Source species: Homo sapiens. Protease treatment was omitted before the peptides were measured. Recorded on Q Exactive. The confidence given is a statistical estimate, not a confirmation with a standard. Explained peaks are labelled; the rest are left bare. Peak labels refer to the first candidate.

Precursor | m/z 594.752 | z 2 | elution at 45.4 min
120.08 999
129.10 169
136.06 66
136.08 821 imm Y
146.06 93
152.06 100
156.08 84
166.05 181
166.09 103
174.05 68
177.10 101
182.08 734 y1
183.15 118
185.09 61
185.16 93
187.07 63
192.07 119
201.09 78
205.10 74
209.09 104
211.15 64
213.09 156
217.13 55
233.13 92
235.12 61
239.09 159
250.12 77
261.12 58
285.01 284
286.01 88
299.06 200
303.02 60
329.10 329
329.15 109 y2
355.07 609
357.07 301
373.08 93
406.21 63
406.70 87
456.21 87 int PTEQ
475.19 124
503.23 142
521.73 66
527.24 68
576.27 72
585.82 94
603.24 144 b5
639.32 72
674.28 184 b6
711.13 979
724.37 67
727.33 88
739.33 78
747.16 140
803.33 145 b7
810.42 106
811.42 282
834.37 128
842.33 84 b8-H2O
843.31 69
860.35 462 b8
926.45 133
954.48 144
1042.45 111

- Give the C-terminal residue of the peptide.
  Residue: tyrosine (Y).

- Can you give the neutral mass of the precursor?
  Multiplying (m/z − 1.00728) by 2 gives a neutral mass of 1187.489 Da.

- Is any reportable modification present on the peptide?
  Yes (oxidation on M1).

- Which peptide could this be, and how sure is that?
  M(+15.99)PTEQAEGFY
Confidence: confident

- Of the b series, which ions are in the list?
  b5, b6, b7 and b8.

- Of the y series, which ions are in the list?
  y1 and y2.

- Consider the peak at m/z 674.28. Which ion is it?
  The peak at m/z 674.28 belongs to b6, i.e. the first 6 residues (MPTEQA), charge 1+.